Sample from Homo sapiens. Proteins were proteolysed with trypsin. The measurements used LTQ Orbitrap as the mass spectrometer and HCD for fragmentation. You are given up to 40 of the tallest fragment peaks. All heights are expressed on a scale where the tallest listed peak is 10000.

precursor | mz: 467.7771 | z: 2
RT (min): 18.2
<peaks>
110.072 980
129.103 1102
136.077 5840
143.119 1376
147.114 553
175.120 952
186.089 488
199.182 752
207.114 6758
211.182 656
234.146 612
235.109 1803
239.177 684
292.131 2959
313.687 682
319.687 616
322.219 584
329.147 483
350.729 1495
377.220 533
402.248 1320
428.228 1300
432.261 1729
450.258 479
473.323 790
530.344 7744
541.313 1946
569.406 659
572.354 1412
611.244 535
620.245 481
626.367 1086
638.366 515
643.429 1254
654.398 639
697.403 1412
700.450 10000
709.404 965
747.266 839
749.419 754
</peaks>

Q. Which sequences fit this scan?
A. AYGIGGLRK
Estimated probability: 99%

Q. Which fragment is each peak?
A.
mz,ion
129.103,y1-H2O
136.077,immonium Y
147.114,y1
207.114,a2
235.109,b2
292.131,b3
322.219,y6++
350.729,y7++
432.261,y8++
473.323,y4
530.344,y5
643.429,y6
700.450,y7

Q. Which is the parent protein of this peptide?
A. Zinc finger protein neuro-d4 (DPF1, Q92782), residues 173 to 181.

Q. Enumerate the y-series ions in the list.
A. y1, y4, y5, y6, y7 and y8.

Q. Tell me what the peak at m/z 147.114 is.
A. Peak m/z 147.114 -> y1: the last residue (K), charge 1+.

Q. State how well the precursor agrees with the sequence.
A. Compared with the calculated m/z (467.7771), the error amounts to +0.1 ppm.